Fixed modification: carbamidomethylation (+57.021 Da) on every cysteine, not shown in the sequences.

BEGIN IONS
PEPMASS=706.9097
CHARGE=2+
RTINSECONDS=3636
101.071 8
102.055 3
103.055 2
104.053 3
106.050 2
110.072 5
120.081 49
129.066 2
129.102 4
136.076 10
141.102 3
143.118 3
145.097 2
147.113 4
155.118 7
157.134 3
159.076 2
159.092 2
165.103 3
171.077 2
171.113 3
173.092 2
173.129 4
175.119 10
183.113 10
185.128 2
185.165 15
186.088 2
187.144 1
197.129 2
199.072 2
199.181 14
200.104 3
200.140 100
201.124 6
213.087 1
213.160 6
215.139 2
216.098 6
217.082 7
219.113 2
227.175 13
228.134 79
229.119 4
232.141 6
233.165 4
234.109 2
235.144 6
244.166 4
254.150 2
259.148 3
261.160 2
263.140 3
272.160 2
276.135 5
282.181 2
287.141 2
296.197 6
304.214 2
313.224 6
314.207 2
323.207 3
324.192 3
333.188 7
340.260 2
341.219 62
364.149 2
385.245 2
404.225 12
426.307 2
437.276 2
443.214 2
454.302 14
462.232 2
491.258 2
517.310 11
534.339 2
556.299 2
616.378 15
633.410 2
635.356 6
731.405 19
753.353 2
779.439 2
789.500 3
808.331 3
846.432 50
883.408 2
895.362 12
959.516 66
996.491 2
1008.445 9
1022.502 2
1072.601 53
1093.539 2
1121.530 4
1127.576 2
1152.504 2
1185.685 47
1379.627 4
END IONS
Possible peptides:
1. NILLIDDVLATGR (99%)
PTMs: none | Calculated mass: 1411.8035 Da | Precursor error: +1.0 ppm | Intensity explained: 70% | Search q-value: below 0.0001 | Precursor neutral mass: 1411.805 Da | Order not fixed by the main ion series: N1-I2
Assigned peaks: 145.097 is int AT-CO, 157.134 is int LA-CO, 159.076 is int TG, 173.092 is int AT, 175.119 is y1, 185.128 is int LA, 185.165 is int VL-CO, 199.181 is int IL-CO, 200.140 is a2, 201.124 is int ID-CO, 213.160 is int VL, 227.175 is int IL, 228.134 is b2, 229.119 is int ID, 232.141 is y2, 313.224 is a3, 323.207 is b3-H2O, 324.192 is b3-NH3, 333.188 is y3, 340.260 is int ILL, 341.219 is b3, 385.245 is int VLAT, 404.225 is y4, 426.307 is a4, 437.276 is b4-NH3, 443.214 is int IDDV, 454.302 is b4, 517.310 is y5, 616.378 is y6, 731.405 is y7, 846.432 is y8, 959.516 is y9, 1072.601 is y10, 1185.685 is y11

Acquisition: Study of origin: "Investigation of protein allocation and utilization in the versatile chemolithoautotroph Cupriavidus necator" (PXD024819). The sample is from Cupriavidus necator H16. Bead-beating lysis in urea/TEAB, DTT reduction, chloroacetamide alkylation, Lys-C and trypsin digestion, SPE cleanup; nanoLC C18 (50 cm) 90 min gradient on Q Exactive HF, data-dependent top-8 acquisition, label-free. Recorded for this sample: strain: H16 (DSM 428); genome: GCA_000009285.2; material: whole cells; setting: chemostat steady state; medium: minimal medium, ammonium limitation (fructose carbon source); dilution rate: 0.25 per hour. The proteins had been digested by trypsin. The spectra come from Q Exactive HF, and fragmentation was by HCD.